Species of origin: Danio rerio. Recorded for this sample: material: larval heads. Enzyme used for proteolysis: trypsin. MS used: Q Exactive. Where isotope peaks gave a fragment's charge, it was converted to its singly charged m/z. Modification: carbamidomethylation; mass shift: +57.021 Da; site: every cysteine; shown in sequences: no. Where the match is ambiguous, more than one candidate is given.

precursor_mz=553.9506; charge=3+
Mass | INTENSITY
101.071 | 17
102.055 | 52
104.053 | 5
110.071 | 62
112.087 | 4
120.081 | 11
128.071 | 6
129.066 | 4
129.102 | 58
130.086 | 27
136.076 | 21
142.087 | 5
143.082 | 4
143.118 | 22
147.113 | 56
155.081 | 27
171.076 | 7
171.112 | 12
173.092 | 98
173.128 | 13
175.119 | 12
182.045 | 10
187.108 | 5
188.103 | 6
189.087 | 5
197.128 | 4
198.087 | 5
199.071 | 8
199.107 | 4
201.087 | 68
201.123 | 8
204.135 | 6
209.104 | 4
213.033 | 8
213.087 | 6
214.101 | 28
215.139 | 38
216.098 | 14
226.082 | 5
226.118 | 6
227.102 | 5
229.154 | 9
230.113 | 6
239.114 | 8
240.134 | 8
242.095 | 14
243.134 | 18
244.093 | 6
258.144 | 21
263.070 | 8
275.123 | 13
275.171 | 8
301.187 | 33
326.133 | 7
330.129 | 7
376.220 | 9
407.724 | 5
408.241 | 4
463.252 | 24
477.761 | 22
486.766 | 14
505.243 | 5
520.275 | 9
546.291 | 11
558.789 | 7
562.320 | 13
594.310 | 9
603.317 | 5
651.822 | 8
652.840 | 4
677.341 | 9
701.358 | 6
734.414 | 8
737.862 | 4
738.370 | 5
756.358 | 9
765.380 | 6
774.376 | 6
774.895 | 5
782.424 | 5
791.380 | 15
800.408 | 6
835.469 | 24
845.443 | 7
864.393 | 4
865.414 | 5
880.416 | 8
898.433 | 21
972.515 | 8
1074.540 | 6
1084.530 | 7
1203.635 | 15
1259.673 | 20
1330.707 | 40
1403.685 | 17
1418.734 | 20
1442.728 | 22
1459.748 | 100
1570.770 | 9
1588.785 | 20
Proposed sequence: AEEAQRALNDVSTQK [0.99]
Mods: none
Calculated mass: 1658.8224 Da
Precursor mass error: +4.6 ppm
Share of listed intensity explained: 47%
Observed mass: 1658.830 Da
Residues whose order the peaks leave open: Q5-A7
What each peak is: y13 at 1459.748, a2 at 173.092, b2 at 201.087, y1-H2O at 129.102, y1 at 147.113, imm. E at 102.055, y12 at 1330.707, y1-NH3 at 130.086, y4 at 463.252, y13-NH3 at 1442.728, y2-NH3 at 258.144, y11 at 1259.673, y14 at 1588.785, imm. Q at 101.071, y7 at 791.380, y5 at 562.320, y3 at 376.220, y14-H2O at 1570.770, y6 at 677.341, b7 at 756.358, y2 at 275.171, b3 at 330.129, y7-NH3 at 774.376, imm. R-NH3 at 112.087